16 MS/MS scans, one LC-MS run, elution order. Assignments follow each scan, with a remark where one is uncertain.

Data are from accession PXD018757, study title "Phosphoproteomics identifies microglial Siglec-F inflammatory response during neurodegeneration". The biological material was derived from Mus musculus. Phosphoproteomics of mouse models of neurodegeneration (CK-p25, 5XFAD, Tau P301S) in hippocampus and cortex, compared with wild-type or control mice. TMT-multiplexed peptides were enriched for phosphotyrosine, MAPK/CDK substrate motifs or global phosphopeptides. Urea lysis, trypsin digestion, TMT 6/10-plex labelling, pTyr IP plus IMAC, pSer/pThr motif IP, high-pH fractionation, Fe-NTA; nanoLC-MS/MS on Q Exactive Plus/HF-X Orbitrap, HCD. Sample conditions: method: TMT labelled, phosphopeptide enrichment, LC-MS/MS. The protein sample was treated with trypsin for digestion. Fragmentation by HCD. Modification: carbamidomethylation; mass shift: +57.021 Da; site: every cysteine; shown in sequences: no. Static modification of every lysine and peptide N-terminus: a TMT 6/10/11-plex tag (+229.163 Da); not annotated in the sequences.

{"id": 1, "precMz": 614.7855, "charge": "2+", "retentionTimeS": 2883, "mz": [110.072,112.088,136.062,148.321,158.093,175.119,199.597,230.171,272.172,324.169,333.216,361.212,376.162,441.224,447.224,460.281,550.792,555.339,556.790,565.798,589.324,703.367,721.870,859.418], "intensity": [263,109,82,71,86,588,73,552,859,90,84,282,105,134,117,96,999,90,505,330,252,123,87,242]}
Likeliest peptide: MVENSS[+79.9663]PR
Confidence in the match: 0.95
Other possibilities: n/a
Mods: phosphorylation on S6 | Intensity explained: 58%
Peak labels: y1 (175.119) | y2 (272.172) | b1 (361.212) | b2 (460.281) | b3 (589.324) | b4 (703.367) | y1-NH3 (158.093) | b6-H3PO4 (859.418) | a1 (333.216) | parent-H3PO4^2+ (565.798) | Imm-R-NH3 (112.088) | intact tag (230.171)

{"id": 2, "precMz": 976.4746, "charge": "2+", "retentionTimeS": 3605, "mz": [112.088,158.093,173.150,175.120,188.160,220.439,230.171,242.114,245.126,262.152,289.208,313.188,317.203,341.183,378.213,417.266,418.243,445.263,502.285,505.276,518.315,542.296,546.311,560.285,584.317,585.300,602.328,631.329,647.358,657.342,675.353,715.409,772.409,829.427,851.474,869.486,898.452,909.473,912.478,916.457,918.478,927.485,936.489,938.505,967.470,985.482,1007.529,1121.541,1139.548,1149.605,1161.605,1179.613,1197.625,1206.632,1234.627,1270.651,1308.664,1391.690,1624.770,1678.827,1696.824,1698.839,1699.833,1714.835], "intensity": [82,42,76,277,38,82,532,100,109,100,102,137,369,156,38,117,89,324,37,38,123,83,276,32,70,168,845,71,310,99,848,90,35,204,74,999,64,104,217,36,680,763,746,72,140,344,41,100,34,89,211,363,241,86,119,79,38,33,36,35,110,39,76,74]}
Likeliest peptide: SQTEPGSS[+79.9663]PGIPSGVSR
Confidence in the match: 0.99
Other possibilities: n/a
Mods: phosphorylation on S8 | Intensity explained: 69%
Peak labels: y1 (175.120) | y2 (262.152) | y4 (418.243) | y5 (505.276) | y6 (602.328) | y7 (715.409) | y9 (869.486) | b1 (317.203) | b2 (445.263) | b3 (546.311) | b4 (675.353) | b5 (772.409) | b6 (829.427) | b7 (916.457) | y1-NH3 (158.093) | y2-NH3 (245.126) | y6-H2O (584.317) | y6-NH3 (585.300) | y9-H2O (851.474) | y10-H3PO4 (938.505) | y13-H3PO4 (1179.613) | y14-H3PO4 (1308.664) | b4-H2O (657.342) | b7-H2O (898.452) | b8-H3PO4 (985.482) | b10-H3PO4 (1139.548) | a1 (289.208) | a2 (417.266) | a3 (518.315) | a4 (647.358) | parent-H3PO4^2+ (927.485) | parent-H2O^2+ (967.470) | int(PGS) (242.114) | int(PSGV) (341.183) | Imm-R-NH3 (112.088) | intact tag (230.171)

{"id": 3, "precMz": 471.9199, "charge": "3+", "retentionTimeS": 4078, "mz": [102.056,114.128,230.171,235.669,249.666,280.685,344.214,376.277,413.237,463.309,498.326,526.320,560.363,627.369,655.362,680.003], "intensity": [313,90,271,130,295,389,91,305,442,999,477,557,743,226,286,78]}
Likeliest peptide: GGS[+79.9663]LETPSK
Confidence in the match: 0.99
Other possibilities: n/a
Mods: phosphorylation on S3 | Intensity explained: 77%
Peak labels: y1 (376.277) | y2 (463.309) | y3 (560.363) | y3^2+ (280.685) | b2 (344.214) | b3-H3PO4 (413.237) | b4-H3PO4 (526.320) | b5-H3PO4 (655.362) | Imm-E (102.056) | intact tag (230.171)

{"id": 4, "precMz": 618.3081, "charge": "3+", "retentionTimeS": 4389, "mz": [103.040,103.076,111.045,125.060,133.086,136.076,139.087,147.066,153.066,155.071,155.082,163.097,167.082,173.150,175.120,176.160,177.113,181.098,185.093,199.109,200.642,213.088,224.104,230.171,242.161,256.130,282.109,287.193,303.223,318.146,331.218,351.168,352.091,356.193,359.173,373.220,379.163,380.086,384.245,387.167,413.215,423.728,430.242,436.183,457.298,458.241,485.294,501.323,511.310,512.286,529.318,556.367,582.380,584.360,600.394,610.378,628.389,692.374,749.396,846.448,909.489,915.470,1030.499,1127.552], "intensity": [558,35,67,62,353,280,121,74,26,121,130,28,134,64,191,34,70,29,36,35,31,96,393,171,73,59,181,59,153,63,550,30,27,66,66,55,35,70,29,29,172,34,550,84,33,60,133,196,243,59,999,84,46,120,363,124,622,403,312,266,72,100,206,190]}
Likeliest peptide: TPTVPDS[+79.9663]PGYVGPTR
Confidence in the match: 0.99
Other possibilities: n/a
Mods: phosphorylation on S7 | Intensity explained: 68%
Peak labels: y1 (175.120) | y3 (373.220) | y4 (430.242) | y6 (692.374) | y7 (749.396) | y8 (846.448) | y8^2+ (423.728) | b1 (331.218) | b3 (529.318) | b4 (628.389) | y3-NH3 (356.193) | y4-NH3 (413.215) | y5-NH3 (512.286) | y9-H3PO4 (915.470) | y9-H3PO4^2+ (458.241) | y10-H3PO4 (1030.499) | y11-H3PO4 (1127.552) | b3-H2O (511.310) | b4-H2O (610.378) | b7-H3PO4 (909.489) | a1 (303.223) | a3 (501.323) | a4 (600.394) | int(PG) (155.082) | int(PT-H2O) (181.098) | int(PD-CO) (185.093) | int(PT) (199.109) | int(PD) (213.088) | int(GPT) (256.130) | int(PGY) (318.146) | int(PDS[+79.9663]) (380.086) | Imm-Y (136.076) | intact tag (230.171)

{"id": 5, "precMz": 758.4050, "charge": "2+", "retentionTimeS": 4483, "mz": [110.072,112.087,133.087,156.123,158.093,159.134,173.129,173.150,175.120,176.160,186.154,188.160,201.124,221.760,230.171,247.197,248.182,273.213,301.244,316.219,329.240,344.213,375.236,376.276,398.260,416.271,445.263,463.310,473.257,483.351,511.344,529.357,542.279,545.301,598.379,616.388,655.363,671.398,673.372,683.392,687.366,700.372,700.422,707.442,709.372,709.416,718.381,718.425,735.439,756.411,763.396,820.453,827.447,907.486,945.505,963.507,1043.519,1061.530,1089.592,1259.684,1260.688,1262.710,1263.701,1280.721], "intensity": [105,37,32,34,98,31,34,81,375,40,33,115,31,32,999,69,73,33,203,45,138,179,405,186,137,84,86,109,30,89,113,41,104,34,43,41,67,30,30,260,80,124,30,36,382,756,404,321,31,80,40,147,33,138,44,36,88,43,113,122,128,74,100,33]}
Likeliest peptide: VSLS[+79.9663]HGYSK
Confidence in the match: 0.85
Other possibilities: VS[+79.9663]LSHGYSK [0.15]
Mods: phosphorylation on S4 | Intensity explained: 43%
Peak labels, assuming the first: y1 (376.276) | y2 (463.310) | y4 (683.392) | y5 (820.453) | b1 (329.240) | b2 (416.271) | b3 (529.357) | y8-H3PO4 (1089.592) | y8-H3PO4^2+ (545.301) | b2-H2O (398.260) | b3-H2O (511.344) | b4-H3PO4 (598.379) | b5-H3PO4 (735.439) | a1 (301.244) | parent-H3PO4^2+ (709.416) | Imm-H (110.072) | intact tag (230.171)

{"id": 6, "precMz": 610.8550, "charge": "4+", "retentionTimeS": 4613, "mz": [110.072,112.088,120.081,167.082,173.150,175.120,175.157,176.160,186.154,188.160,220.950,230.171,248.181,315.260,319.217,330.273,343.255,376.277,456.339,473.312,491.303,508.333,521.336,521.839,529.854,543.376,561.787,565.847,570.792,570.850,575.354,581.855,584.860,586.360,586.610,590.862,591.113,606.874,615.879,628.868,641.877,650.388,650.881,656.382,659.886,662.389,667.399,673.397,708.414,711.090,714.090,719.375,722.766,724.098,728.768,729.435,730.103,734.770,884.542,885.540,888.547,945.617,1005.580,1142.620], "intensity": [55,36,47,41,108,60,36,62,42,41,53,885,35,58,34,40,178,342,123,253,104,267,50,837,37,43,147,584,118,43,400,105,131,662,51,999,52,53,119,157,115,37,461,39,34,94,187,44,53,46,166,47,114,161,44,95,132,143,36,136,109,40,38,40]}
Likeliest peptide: LLSKDDTS[+79.9663]PPKDK
Confidence in the match: 0.85
Other possibilities: LLSKDDT[+79.9663]SPPKDK [0.15]
Mods: phosphorylation on S8 | Intensity explained: 52%
Peak labels, assuming the first: y1 (376.277) | y2 (491.303) | y4 (945.617) | y4^2+ (473.312) | y5^2+ (521.839) | b1 (343.255) | b2 (456.339) | b3 (543.376) | b5^2+ (508.333) | b6^2+ (565.847) | y7-H3PO4^2+ (606.874) | b8-H3PO4^2+ (650.881) | a1 (315.260) | parent-H3PO4^4+ (586.360) | int(PPKD) (667.399) | int(S[+79.9663]PPK) (719.375) | intact tag (230.171) | parent-H3PO4^4+ 13C (586.610)

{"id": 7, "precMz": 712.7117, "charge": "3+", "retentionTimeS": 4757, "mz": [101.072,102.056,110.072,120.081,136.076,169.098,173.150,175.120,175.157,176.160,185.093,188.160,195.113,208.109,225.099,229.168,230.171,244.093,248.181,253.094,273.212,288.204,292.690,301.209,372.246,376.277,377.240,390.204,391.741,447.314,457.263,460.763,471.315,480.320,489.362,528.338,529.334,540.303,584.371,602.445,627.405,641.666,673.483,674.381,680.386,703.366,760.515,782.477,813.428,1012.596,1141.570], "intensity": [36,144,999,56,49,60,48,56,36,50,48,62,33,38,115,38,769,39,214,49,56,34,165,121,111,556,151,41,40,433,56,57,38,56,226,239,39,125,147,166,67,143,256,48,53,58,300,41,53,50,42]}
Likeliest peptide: ASS[+79.9663]LNENVDHSALLK
Confidence in the match: 0.60
Other possibilities: AS[+79.9663]SLNENVDHSALLK [0.35]
Peak labels, assuming the first: y1 (376.277) | y2 (489.362) | y3 (602.445) | y4 (673.483) | y5 (760.515) | y7 (1012.596) | b1 (301.209) | y5-NH3^2+ (372.246) | b3-H3PO4 (457.263) | b6-H3PO4 (813.428) | b9-H3PO4 (1141.570) | a1 (273.212) | int(HS) (225.099) | int(NE) (244.093) | int(DH) (253.094) | Imm-E (102.056) | Imm-H (110.072) | intact tag (230.171)

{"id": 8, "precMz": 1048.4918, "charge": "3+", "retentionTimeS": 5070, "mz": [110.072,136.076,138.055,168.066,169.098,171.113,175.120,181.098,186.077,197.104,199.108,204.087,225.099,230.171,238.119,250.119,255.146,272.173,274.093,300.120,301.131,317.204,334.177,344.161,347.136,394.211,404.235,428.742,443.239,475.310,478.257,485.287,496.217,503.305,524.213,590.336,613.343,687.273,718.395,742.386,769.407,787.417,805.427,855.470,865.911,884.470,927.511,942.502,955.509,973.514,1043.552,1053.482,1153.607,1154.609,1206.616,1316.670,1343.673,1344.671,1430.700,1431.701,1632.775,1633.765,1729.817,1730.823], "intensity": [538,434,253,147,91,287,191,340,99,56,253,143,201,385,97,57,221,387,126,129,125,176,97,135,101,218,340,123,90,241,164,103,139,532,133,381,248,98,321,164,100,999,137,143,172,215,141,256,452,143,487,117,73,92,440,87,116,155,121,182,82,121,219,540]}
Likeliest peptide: SSVSQS[+79.9663]PAPTYPSDSHYTSLEQNVPR
Confidence in the match: 0.98
Other possibilities: n/a
Mods: phosphorylation on S6 | Intensity explained: 77%
Peak labels: y1 (175.120) | y2 (272.173) | y4 (485.287) | y5 (613.343) | y6 (742.386) | y7 (855.470) | y8 (942.502) | y9 (1043.552) | y10 (1206.616) | y11 (1343.673) | y12 (1430.700) | y14 (1632.775) | y15 (1729.817) | b1 (317.204) | b2 (404.235) | b3 (503.305) | b4 (590.336) | b5 (718.395) | b8 (1053.482) | y2-NH3 (255.146) | b6-H3PO4 (787.417) | b7-H3PO4 (884.470) | b8-H3PO4 (955.509) | b10-H3PO4 (1153.607) | b11-H3PO4 (1316.670) | a3 (475.310) | int(PA) (169.098) | int(PT-CO) (171.113) | int(PT-H2O) (181.098) | int(SH-CO) (197.104) | int(PT) (199.108) | int(SH) (225.099) | int(PSD) (300.120) | int(HY) (301.131) | int(PSDSH) (524.213) | int(PSDSHY) (687.273) | Imm-H (110.072) | Imm-Y (136.076) | intact tag (230.171) | b10-H3PO4 13C (1154.609) | y11 13C (1344.671) | y12 13C (1431.701) | y14 13C (1633.765)

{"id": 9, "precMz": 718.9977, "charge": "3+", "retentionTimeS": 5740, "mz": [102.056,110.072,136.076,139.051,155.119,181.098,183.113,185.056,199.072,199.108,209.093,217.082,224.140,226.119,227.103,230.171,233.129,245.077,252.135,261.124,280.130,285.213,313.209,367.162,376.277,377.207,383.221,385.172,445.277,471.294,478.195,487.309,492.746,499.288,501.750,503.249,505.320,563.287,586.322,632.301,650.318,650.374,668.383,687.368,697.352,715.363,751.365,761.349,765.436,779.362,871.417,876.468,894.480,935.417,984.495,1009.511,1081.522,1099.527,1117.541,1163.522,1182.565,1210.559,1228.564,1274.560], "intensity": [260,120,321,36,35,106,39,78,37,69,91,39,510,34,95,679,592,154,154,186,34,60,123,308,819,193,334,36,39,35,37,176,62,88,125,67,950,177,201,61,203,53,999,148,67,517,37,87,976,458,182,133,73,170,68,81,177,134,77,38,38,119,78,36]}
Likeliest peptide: M[+15.9949]WSESS[+79.9663]LDEPYEK
Confidence in the match: 0.50
Other possibilities: M[+15.9949]WSES[+79.9663]SLDEPYEK [0.50]
Peak labels, assuming the first: y1 (376.277) | y2 (505.320) | y3 (668.383) | y4 (765.436) | y4^2+ (383.221) | y5 (894.480) | y6 (1009.511) | b1 (377.207) | b2 (563.287) | b3 (650.318) | b4 (779.362) | y2-H2O (487.309) | y3-H2O (650.374) | y5-H2O (876.468) | b2-CH4SO (499.288) | b3-CH4SO (586.322) | b4-CH4SO (715.363) | b4-H2O (761.349) | b6-H3PO4 (935.417) | b8-H3PO4 (1163.522) | a4 (751.365) | int(SE-H2O) (199.072) | int(EP-CO) (199.108) | int(EP-H2O) (209.093) | int(SE) (217.082) | int(EP) (227.103) | int(PY-CO) (233.129) | int(DE) (245.077) | int(PY) (261.124) | Imm-E (102.056) | Imm-Y (136.076) | intact tag (230.171)

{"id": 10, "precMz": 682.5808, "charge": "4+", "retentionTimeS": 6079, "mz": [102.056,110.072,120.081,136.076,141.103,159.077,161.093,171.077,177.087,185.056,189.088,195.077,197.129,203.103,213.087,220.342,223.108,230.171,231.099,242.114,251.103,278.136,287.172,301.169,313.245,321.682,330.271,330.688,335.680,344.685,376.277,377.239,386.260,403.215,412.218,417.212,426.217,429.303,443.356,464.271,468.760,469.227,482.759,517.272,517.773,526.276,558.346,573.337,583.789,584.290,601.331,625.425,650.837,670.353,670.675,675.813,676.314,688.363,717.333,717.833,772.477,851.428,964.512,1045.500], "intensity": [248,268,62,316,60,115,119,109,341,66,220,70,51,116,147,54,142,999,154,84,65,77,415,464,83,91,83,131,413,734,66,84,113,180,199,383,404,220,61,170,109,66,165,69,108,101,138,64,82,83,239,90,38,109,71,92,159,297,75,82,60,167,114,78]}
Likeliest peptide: FSHSYLSDS[+79.9663]DTEAKLTETSA
Confidence in the match: 0.65
Other possibilities: FSHSYLSDSDTEAKLT[+79.9663]ETSA [0.10]; FSHSYLSDSDT[+79.9663]EAKLTETSA [0.10]; FSHSYLS[+79.9663]DSDTEAKLTETSA [0.05]
Peak labels, assuming the first: y2 (177.087) | y3 (278.136) | b1 (377.239) | b2 (464.271) | b3 (601.331) | b3^2+ (301.169) | b4 (688.363) | b4^2+ (344.685) | b5 (851.428) | b5^2+ (426.217) | b6 (964.512) | b6^2+ (482.759) | b7^2+ (526.276) | b8^2+ (583.789) | y2-H2O (159.077) | b4-H2O (670.353) | b4-H2O^2+ (335.680) | b5-H2O^2+ (417.212) | b7-H2O^2+ (517.272) | b10-H3PO4^2+ (675.813) | a3 (573.337) | int(TS-CO) (161.093) | int(TS-H2O) (171.077) | int(TS) (189.088) | int(TE-CO) (203.103) | int(TE-H2O) (213.087) | int(SY-CO) (223.108) | int(TE) (231.099) | int(SY) (251.103) | int(AK) (429.303) | int(EAK) (558.346) | Imm-E (102.056) | Imm-H (110.072) | Imm-F (120.081) | Imm-Y (136.076) | intact tag (230.171) | b8^2+ 13C (584.290)

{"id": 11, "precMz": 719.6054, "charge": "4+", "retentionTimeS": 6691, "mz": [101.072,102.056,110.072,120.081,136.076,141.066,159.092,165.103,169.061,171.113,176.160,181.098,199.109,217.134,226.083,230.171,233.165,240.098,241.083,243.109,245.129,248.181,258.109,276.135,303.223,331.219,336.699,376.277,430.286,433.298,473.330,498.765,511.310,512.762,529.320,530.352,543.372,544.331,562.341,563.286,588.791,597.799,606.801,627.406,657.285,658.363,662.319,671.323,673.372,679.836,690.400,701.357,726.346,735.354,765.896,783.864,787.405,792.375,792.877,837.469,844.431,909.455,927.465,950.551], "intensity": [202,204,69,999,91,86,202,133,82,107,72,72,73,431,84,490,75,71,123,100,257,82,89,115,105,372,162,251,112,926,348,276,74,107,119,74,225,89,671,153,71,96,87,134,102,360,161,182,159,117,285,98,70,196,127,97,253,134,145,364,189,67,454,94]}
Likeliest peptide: TPTEEGT[+79.9663]PTSEQNPFLFQEGK
Confidence in the match: 0.98
Other possibilities: n/a
Mods: phosphorylation on T7 | Intensity explained: 66%
Peak labels: y1 (376.277) | y2 (433.298) | y3 (562.341) | y4 (690.400) | y5 (837.469) | y6 (950.551) | b1 (331.219) | b3 (529.320) | b4 (658.363) | b5 (787.405) | b6 (844.431) | y3-H2O (544.331) | y4-NH3 (673.372) | y4-H2O^2+ (336.699) | b3-H2O (511.310) | b7-H3PO4 (927.465) | a1 (303.223) | int(PT-CO) (171.113) | int(PT-H2O) (181.098) | int(PT) (199.109) | int(PF-CO) (217.134) | int(EQ-H2O) (240.098) | int(QN) (243.109) | int(PF) (245.129) | int(EQ) (258.109) | int(FQ) (276.135) | int(PTSEQN) (657.285) | Imm-Q (101.072) | Imm-E (102.056) | Imm-F (120.081) | intact tag (230.171)

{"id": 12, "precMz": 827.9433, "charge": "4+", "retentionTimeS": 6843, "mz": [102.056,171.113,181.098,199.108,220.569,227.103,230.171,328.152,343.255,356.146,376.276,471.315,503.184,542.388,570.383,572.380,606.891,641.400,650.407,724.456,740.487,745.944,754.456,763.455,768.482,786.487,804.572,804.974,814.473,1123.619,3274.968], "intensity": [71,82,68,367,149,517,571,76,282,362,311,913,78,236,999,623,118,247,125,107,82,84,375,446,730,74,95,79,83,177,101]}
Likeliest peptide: LQVPTPEEM[+15.9949]SNLTPESS[+79.9663]PELAKK
Confidence in the match: 0.85
Other possibilities: n/a
Mods: oxidation on M9 and phosphorylation on S17 | Intensity explained: 85%
Peak labels: y1 (376.276) | y3 (804.572) | y6^2+ (572.380) | b1 (343.255) | b2 (471.315) | b3 (570.383) | b5 (768.482) | b8 (1123.619) | y7-H3PO4^2+ (606.891) | y10-H3PO4^2+ (763.455) | b4-NH3 (650.407) | a3 (542.388) | a5 (740.487) | int(PT-CO) (171.113) | int(PT-H2O) (181.098) | int(PT) (199.108) | int(PE) (227.103) | int(TPE) (328.152) | int(PEE) (356.146) | int(PEEM[+15.9949]) (503.184) | Imm-E (102.056) | intact tag (230.171)

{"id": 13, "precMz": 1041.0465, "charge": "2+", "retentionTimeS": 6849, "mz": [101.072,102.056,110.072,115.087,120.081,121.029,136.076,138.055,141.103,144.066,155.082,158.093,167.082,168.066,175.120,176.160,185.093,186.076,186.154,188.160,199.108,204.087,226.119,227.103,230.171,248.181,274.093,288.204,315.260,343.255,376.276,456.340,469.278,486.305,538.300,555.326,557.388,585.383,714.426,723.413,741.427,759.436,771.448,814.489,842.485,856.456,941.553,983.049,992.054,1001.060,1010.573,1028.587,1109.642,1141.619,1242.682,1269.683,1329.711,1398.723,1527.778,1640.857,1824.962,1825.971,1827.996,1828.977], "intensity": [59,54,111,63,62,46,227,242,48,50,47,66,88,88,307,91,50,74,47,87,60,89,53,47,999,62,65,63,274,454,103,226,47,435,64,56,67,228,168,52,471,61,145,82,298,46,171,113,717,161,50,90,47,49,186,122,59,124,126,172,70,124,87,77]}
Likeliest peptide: LLEEGAVSVDSVS[+79.9663]PTLR
Confidence in the match: 0.99
Other possibilities: n/a
Mods: phosphorylation on S13 | Intensity explained: 70%
Peak labels: y1 (175.120) | y2 (288.204) | y4 (486.305) | b1 (343.255) | b2 (456.340) | b3 (585.383) | b4 (714.426) | b5 (771.448) | b6 (842.485) | b7 (941.553) | b8 (1028.587) | b10 (1242.682) | b11 (1329.711) | y1-NH3 (158.093) | y4-NH3 (469.278) | y5-H3PO4 (555.326) | y7-H3PO4 (741.427) | y8-H3PO4 (856.456) | y11-H3PO4 (1141.619) | y13-H3PO4 (1269.683) | y14-H3PO4 (1398.723) | y15-H3PO4 (1527.778) | y16-H3PO4 (1640.857) | b8-H2O (1010.573) | b9-H2O (1109.642) | a1 (315.260) | a3 (557.388) | a6 (814.489) | parent-H3PO4^2+ (992.054) | int(PT) (199.108) | Imm-E (102.056) | intact tag (230.171)

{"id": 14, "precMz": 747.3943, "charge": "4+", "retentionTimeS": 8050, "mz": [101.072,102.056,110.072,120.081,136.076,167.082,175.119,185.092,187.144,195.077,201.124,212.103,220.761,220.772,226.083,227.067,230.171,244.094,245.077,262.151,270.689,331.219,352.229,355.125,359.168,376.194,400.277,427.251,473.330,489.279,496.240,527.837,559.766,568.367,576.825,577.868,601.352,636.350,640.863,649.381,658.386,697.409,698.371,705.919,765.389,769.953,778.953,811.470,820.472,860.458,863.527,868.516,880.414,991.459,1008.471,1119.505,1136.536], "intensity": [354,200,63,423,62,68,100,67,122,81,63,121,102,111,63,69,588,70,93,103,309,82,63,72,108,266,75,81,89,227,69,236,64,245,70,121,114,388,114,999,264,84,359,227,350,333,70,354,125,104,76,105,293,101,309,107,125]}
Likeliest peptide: GLS[+79.9663]VEKQDLQTLQQDEFLNSR
Confidence in the match: 0.99
Other possibilities: n/a
Mods: phosphorylation on S3 | Intensity explained: 73%
Peak labels: y1 (175.119) | y2 (262.151) | y3 (376.194) | y4 (489.279) | y5 (636.350) | y6 (765.389) | y7 (880.414) | y8 (1008.471) | y9 (1136.536) | b2 (400.277) | b6^2+ (576.825) | b7^2+ (640.863) | b8^2+ (698.371) | y3-NH3 (359.168) | y8-NH3 (991.459) | y9-NH3 (1119.505) | y9-H2O^2+ (559.766) | b4-H3PO4 (568.367) | b5-H3PO4 (697.409) | b6-H3PO4^2+ (527.837) | b8-H3PO4^2+ (649.381) | b9-H3PO4^2+ (705.919) | b10-H3PO4^2+ (769.953) | b11-H3PO4^2+ (820.472) | b11-H2O^2+ (860.458) | int(DE-H2O) (227.067) | int(QD) (244.094) | int(DE) (245.077) | int(KQD) (601.352) | Imm-Q (101.072) | Imm-E (102.056) | Imm-F (120.081) | intact tag (230.171)

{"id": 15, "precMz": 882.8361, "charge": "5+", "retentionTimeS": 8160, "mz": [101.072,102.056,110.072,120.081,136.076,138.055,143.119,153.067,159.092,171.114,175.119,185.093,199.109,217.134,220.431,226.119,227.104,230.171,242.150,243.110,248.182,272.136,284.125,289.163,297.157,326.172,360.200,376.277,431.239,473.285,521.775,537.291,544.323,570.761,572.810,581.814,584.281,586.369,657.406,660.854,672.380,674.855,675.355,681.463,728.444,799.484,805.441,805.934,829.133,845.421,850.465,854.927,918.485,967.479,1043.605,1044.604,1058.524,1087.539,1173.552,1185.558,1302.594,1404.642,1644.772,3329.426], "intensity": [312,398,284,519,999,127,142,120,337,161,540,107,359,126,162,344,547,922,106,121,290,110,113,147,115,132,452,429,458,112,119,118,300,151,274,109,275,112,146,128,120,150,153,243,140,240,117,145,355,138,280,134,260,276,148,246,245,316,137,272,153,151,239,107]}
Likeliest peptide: RLS[+79.9663]LPNTAWGSQSPEVASYGGGAAVGLATEDEEQQLAANR
Confidence in the match: 0.55
Other possibilities: RLSLPNT[+79.9663]AWGSQSPEVASYGGGAAVGLATEDEEQQLAANR [0.30]
Peak labels, assuming the first: y1 (175.119) | y2 (289.163) | y3 (360.200) | y4 (431.239) | y5 (544.323) | y6 (672.380) | y9 (1058.524) | y10 (1173.552) | y11 (1302.594) | y15 (1644.772) | b8^2+ (581.814) | b9^2+ (674.855) | b15^2+ (967.479) | y2-NH3 (272.136) | b4-H3PO4 (681.463) | b7-H2O^2+ (537.291) | b8-H2O^2+ (572.810) | b13-H3PO4^2+ (805.441) | b13-H2O^2+ (845.421) | b15-H3PO4^2+ (918.485) | b18-NH3^2+ (1087.539) | int(VA-CO) (143.119) | int(VA) (171.114) | int(SP) (185.093) | int(PE-CO) (199.109) | int(PE) (227.104) | int(QL) (242.150) | int(GGGA) (243.110) | int(PEV) (326.172) | Imm-Q (101.072) | Imm-E (102.056) | Imm-Y (136.076) | Imm-W (159.092) | intact tag (230.171) | b9^2+ 13C (675.355)

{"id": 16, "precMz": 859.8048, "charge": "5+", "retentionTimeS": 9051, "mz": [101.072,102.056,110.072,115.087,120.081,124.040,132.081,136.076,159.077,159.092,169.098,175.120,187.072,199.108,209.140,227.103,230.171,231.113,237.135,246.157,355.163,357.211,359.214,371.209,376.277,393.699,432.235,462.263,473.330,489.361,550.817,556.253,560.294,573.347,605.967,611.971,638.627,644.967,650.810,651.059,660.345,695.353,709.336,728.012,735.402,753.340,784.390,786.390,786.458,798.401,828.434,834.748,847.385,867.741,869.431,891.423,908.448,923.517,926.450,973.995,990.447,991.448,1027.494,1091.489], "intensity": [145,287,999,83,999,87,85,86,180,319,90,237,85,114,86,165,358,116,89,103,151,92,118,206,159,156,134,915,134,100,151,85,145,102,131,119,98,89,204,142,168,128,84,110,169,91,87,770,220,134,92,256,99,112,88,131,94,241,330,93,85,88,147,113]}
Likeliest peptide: ERPEIS[+79.9663]PPSDFEHTIHVGFDAVTGEFTGM[+15.9949]PEQWAR
Confidence in the match: 0.90
Other possibilities: n/a
Mods: phosphorylation on S6 and oxidation on M29 | Intensity explained: 71%
Peak labels: y1 (175.120) | y2 (246.157) | y3 (432.235) | y4 (560.294) | y6 (786.390) | y6^2+ (393.699) | y8 (990.447) | y9 (1091.489) | b1 (359.214) | b4^2+ (371.209) | b10^2+ (709.336) | b12^2+ (847.385) | b16^3+ (728.012) | y7-CH4SO (869.431) | y8-CH4SO (926.450) | y9-CH4SO (1027.494) | b6-H3PO4 (923.517) | b6-H3PO4^2+ (462.263) | b10-H3PO4^2+ (660.345) | b12-H3PO4^2+ (798.401) | b15-H3PO4^2+ (973.995) | int(TG) (159.077) | int(DA) (187.072) | int(PE-CO) (199.108) | int(HV-CO) (209.140) | int(PE) (227.103) | int(HV) (237.135) | int(PEQ) (355.163) | Imm-Q (101.072) | Imm-E (102.056) | Imm-H (110.072) | Imm-F (120.081) | Imm-W (159.092) | intact tag (230.171) | y8 13C (991.448)